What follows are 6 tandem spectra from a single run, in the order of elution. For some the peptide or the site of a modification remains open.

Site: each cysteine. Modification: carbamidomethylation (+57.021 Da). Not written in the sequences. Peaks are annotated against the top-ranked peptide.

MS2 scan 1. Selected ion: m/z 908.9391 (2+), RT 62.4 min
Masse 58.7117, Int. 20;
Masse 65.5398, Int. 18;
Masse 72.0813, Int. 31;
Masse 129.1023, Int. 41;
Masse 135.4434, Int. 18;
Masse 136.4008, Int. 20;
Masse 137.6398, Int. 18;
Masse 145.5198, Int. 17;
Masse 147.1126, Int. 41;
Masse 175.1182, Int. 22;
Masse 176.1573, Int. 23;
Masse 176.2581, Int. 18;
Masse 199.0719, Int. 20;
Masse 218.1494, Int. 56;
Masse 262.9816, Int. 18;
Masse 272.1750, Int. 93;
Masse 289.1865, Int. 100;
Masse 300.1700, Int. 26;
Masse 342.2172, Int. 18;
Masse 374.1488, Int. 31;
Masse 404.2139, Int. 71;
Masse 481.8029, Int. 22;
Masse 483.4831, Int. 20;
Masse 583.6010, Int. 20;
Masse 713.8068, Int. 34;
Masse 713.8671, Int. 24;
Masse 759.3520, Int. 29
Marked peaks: 147.1126 -> y1; 218.1494 -> y2; 289.1865 -> y3; 404.2139 -> y4; 759.3520 -> y14 2+; 300.1700 -> b2; 129.1023 -> y1-H2O; 272.1750 -> a2; 72.0813 -> imm. V
Suggested sequence: WIDNEKEAQEAVDAAK (strong)
Formula: C78H121N21O29 | Matched intensity: 56% | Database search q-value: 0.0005 | Precursor neutral mass: 1815.864 Da

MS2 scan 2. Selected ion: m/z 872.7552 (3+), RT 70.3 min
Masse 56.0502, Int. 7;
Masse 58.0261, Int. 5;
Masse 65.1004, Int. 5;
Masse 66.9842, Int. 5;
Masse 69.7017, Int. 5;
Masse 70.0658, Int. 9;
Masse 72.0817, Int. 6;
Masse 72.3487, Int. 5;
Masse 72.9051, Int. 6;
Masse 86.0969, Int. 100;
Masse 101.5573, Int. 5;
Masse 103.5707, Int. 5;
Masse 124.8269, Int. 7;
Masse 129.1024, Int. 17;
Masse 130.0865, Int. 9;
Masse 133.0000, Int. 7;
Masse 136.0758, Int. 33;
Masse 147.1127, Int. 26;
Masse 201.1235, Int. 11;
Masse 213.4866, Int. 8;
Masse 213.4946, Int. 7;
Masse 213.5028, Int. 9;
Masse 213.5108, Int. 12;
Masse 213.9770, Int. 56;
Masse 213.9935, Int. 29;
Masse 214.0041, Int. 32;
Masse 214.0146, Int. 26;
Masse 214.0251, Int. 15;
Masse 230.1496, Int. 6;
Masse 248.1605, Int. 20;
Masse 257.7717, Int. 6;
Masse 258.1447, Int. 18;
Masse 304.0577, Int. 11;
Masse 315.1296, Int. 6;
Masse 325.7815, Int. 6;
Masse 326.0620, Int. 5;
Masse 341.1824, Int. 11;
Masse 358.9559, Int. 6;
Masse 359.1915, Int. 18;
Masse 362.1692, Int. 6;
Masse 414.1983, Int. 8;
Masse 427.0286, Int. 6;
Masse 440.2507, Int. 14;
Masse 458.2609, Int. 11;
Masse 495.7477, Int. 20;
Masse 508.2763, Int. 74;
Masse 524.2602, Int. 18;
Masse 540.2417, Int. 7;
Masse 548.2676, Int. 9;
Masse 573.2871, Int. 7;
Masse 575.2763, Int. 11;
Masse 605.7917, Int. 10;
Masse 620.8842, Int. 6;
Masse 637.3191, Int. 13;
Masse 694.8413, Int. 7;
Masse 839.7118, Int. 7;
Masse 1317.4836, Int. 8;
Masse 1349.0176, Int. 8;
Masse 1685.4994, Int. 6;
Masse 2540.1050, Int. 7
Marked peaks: 147.1127 -> y1; 248.1605 -> y2; 508.2763 -> y4; 637.3191 -> y5; 495.7477 -> y8 2+; 524.2602 -> y9 2+; 605.7917 -> y10 2+; 258.1447 -> b3; 359.1915 -> b4; 458.2609 -> b5; 573.2871 -> b6; 575.2763 -> b11 2+; 129.1024 -> y1-H2O; 130.0865 -> y1-NH3; 341.1824 -> b4-H2O; 440.2507 -> b5-H2O; 694.8413 -> b14-H2O 2+; 230.1496 -> a3; 201.1235 -> int(TV); 362.1692 -> int(PYT); 70.0658 -> imm. P; 72.0817 -> imm. V; 86.0969 -> imm. L/I; 136.0758 -> imm. Y
Suggested sequence: SGITVDKTEAM(ox)LGSYGPQQEPYTK (very strong)
Formula: C113H178N28O41S | Matched intensity: 56% | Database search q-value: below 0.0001 | Precursor neutral mass: 2615.244 Da

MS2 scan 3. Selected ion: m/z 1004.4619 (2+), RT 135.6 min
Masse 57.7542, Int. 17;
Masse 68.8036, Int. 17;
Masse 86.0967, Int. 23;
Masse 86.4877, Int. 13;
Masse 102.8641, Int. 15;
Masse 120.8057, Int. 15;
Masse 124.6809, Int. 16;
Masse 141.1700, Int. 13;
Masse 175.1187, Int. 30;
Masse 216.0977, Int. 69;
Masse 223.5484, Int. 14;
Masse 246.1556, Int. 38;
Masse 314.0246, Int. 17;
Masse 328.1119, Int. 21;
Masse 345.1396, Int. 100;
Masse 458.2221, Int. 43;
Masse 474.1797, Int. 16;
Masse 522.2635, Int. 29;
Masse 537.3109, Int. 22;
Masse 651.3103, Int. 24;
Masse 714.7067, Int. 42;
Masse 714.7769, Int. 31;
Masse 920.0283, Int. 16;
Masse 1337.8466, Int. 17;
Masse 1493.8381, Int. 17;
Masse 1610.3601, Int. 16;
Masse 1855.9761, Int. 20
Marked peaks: 175.1187 -> y1; 246.1556 -> y2; 522.2635 -> y4; 651.3103 -> y5; 216.0977 -> b2; 345.1396 -> b3; 458.2221 -> b4; 328.1119 -> b3-NH3; 86.0967 -> imm. L/I
Suggested sequence: TNELEDQLEADVEEFAR (strong)
Formula: C84H130N22O35 | Matched intensity: 53% | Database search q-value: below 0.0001 | Precursor neutral mass: 2006.909 Da

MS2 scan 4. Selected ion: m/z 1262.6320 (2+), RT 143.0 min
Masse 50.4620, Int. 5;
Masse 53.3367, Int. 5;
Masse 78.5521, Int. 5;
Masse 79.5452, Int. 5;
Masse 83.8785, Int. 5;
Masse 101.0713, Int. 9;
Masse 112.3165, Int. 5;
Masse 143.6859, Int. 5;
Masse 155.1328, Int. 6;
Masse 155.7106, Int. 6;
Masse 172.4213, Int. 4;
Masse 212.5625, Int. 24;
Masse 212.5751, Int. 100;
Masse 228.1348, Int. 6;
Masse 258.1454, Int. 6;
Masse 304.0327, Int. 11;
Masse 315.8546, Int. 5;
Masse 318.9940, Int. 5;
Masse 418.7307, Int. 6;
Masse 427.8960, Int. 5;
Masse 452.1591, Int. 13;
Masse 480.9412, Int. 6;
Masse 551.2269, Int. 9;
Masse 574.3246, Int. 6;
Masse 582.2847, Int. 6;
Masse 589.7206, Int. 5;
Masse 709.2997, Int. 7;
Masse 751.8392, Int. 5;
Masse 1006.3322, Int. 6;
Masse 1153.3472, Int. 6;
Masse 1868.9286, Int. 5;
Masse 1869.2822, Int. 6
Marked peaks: 574.3246 -> y5; 452.1591 -> b3; 551.2269 -> b4; 709.2997 -> b6; 258.1454 -> y2-NH3; 101.0713 -> imm. Q
Suggested sequence: YCQVGTFPIGIDPNQFIEGLQK (weak)
Precursor neutral mass: 2523.249 Da

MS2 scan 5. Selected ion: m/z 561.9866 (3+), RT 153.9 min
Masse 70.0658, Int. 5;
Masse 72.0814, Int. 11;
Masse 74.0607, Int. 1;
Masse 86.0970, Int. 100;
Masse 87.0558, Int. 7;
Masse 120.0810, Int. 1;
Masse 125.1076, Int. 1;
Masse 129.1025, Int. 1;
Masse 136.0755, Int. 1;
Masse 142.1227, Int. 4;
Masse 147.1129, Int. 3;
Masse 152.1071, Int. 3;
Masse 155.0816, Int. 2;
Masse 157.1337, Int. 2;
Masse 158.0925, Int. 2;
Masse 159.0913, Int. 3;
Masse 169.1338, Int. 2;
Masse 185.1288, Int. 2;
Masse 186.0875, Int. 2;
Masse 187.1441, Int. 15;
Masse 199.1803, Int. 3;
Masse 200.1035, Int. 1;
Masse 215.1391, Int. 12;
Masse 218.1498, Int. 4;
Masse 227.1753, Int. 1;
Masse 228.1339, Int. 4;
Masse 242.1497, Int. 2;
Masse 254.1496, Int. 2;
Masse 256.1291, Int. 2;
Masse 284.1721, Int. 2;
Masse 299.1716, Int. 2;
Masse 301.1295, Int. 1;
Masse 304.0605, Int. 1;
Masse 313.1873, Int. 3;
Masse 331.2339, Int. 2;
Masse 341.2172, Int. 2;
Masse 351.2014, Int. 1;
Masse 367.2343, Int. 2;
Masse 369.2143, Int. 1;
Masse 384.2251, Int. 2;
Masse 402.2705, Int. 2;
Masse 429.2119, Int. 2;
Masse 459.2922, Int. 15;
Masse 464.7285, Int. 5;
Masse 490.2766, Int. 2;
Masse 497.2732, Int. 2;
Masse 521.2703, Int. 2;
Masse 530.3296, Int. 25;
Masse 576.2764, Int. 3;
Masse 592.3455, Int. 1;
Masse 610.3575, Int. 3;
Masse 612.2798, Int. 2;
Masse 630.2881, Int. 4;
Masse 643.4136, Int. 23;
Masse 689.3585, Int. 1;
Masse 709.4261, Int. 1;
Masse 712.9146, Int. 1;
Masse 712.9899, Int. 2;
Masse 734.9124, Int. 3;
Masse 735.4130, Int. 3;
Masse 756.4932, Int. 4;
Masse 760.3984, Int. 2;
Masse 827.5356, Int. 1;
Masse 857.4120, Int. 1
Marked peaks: 147.1129 -> y1; 74.0607 -> y1 2+; 218.1498 -> y2; 331.2339 -> y3; 402.2705 -> y4; 459.2922 -> y5; 530.3296 -> y6; 643.4136 -> y7; 756.4932 -> y8; 827.5356 -> y9; 301.1295 -> b2; 630.2881 -> b5; 857.4120 -> b7; 129.1025 -> y1-H2O; 612.2798 -> b5-H2O; 157.1337 -> int(AL-CO); 158.0925 -> int(NA-CO); 185.1288 -> int(AL); 186.0875 -> int(NA); 187.1441 -> int(TI-CO); 199.1803 -> int(II-CO); 200.1035 -> int(AGA); 215.1391 -> int(TI); 227.1753 -> int(II); 228.1339 -> int(IN); 242.1497 -> int(LAG); 299.1716 -> int(INA); 313.1873 -> int(LAGA); 341.2172 -> int(IIN); 86.0970 -> imm. L/I; 87.0558 -> imm. N; 159.0913 -> imm. W
Suggested sequence: WNDTIINALLAGALAK (very strong)
Formula: C77H126N20O22 | Matched intensity: 76% | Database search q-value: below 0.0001 | Precursor neutral mass: 1682.938 Da

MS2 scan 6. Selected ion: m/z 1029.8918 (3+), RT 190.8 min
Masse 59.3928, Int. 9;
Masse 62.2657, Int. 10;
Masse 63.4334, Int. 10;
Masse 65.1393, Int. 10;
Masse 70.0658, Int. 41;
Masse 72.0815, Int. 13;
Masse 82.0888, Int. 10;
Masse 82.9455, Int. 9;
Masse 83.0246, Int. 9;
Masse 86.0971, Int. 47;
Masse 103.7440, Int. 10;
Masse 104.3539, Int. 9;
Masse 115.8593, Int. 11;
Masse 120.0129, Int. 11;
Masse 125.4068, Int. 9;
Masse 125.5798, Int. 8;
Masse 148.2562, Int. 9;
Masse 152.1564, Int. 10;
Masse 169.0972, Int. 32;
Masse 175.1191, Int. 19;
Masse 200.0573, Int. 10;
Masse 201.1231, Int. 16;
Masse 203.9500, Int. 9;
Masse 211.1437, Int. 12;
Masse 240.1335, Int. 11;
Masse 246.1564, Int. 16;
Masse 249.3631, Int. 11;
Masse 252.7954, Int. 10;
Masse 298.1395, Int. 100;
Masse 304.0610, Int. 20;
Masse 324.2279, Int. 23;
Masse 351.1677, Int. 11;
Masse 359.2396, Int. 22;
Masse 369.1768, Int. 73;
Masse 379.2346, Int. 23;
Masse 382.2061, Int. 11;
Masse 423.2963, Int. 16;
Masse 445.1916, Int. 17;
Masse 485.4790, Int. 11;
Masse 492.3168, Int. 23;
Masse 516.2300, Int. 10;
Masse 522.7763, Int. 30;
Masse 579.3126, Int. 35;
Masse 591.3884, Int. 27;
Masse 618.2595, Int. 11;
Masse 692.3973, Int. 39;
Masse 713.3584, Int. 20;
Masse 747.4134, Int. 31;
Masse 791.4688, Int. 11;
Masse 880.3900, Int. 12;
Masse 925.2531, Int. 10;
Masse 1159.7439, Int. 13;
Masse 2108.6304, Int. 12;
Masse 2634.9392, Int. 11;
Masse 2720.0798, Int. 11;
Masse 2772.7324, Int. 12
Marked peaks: 175.1191 -> y1; 246.1564 -> y2; 359.2396 -> y3; 747.4134 -> y7; 522.7763 -> y10 2+; 298.1395 -> b3; 369.1768 -> b4; 579.3126 -> b6; 692.3973 -> b7; 791.4688 -> b8; 351.1677 -> b4-H2O; 169.0972 -> int(AP); 201.1231 -> int(TV); 211.1437 -> int(PL); 240.1335 -> int(APA); 324.2279 -> int(PLI); 379.2346 -> int(PAPL); 382.2061 -> int(IGNP); 423.2963 -> int(PLIV); 492.3168 -> int(PAPLI); 591.3884 -> int(PAPLIV); 70.0658 -> imm. P; 72.0815 -> imm. V; 86.0971 -> imm. L/I
Suggested sequence: (ac)-SAPAPLIVCIGNPLLDITVGPAEGPAYLAR (strong)
Formula: C140H227N35O41S | Matched intensity: 66% | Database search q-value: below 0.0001 | Precursor neutral mass: 3086.654 Da

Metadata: Organism of origin: Cryptococcus neoformans VNI. The sample: strain: clinical isolate 2807 (VNI); material: cytoplasmic protein extract of yeast cells; medium: minimal medium. enzyme=trypsin. Data were collected on Q Exactive HF.